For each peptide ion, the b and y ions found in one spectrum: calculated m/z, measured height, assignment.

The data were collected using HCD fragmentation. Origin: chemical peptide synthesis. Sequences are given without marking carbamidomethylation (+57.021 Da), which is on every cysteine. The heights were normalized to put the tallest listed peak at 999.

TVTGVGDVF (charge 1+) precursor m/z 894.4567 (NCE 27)
166.086/256 y(1)
201.123/439 b(2)
265.155/195 y(2)
302.171/183 b(3)
359.193/573 b(4)
437.203/195 y(4)
458.261/719 b(5)
536.271/268 y(5)
593.293/414 y(6)
630.309/999 b(7)
694.341/901 y(7)
729.378/877 b(8)

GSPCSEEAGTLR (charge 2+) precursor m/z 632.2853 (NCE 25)
446.272/20 y(4)
517.309/20 y(5)
560.259/999 y(10)(2+)
603.775/10 y(11)(2+)
646.352/20 y(6)
775.394/20 y(7)
862.427/40 y(8)
1022.457/20 y(9)
1119.510/10 y(10)

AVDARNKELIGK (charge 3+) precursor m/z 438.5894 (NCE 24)
147.113/40 y(1)
171.113/110 b(2)
204.134/40 y(2)
286.140/10 b(3)
317.218/20 y(3)
430.302/30 y(4)
442.733/30 b(8)(2+)
499.275/10 b(9)(2+)
514.814/130 y(9)(2+)
559.345/20 y(5)
572.328/999 y(10)(2+)
621.862/120 y(11)(2+)